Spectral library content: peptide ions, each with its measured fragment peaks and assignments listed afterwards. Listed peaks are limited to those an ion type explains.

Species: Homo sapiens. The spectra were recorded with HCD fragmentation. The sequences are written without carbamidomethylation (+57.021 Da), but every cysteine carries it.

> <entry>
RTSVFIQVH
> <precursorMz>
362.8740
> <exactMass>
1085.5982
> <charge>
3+
#Mass;int;ion
643.358;5;y5
591.326;38;b5
563.335;20;a5
496.289;23;y4
444.257;80;b4
416.262;45;a4
389.219;11;internal-FIQ
383.205;14;y3
366.178;28;y3-NH3
365.197;18;y3-H2O
345.189;45;b3
341.219;3;internal-IQV
327.178;12;b3-H2O
317.194;9;a3
261.161;2;internal-FI
255.146;28;y2
248.647;2;y4²⁺
242.149;10;internal-IQ
237.136;6;y2-H2O
233.165;18;internal-FI-CO
156.077;63;y1
120.081;100;imm. F
110.072;18;imm. H
END
How sure: near certain, 99%

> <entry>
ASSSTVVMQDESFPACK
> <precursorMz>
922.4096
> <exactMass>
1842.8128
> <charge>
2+
#Mass;int;ion
1511.693;4;y13
1410.637;10;y12
1311.568;47;y11
1212.505;44;y10
1081.460;13;y9
1064.443;4;y9-NH3
953.403;15;y8
838.374;5;y7
709.339;12;y6
622.302;6;y5
533.256;4;b6
515.245;15;b6-H2O
475.233;100;y4
416.176;10;b5-H2O
378.178;4;y3
329.126;4;internal-PAC
307.143;18;y2
244.091;3;internal-QD
228.098;3;b3-H2O
147.113;3;y1
129.102;2;y1-H2O
END
How sure: near certain, 99%

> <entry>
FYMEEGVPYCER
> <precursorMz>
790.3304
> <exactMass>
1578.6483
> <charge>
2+
#Mass;int;ion
1269.521;33;y10
1138.481;29;y9
1120.473;2;y9-H2O
1009.436;30;y8
991.437;2;y8-H2O
880.395;44;y7
823.375;6;y6
724.306;100;y5
707.281;6;y5-NH3
627.256;2;y4
464.190;2;y3
442.179;5;b3
390.133;8;internal-MEE
311.138;36;b2
295.111;2;internal-YM
283.144;48;a2
267.115;4;internal-YM-CO
261.090;13;internal-ME
233.094;2;internal-ME-CO
175.119;10;y1
136.075;30;imm. Y
120.081;23;imm. F
END
How sure: near certain, 99%